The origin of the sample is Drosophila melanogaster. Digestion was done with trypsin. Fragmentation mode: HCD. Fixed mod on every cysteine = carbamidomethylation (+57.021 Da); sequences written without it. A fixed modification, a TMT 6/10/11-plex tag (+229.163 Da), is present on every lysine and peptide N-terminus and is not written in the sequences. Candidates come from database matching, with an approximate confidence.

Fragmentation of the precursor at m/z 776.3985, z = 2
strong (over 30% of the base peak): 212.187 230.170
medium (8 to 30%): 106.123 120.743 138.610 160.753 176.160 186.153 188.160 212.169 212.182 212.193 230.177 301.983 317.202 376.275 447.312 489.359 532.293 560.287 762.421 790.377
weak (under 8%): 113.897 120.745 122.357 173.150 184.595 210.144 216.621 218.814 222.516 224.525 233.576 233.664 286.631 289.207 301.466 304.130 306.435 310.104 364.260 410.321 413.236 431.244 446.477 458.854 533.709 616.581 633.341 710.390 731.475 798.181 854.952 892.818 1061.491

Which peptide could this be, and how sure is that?
SNETEAEDAK
Match confidence: 99%
Competing matches: none found

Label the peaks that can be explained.
230.17 [tag ion], 289.21 [a1], 317.20 [b1], 376.28 [y1], 413.24 [b2-H2O], 431.24 [b2], 447.31 [y2], 532.29 [a3], 560.29 [b3], 762.42 [y5], 790.38 [b5]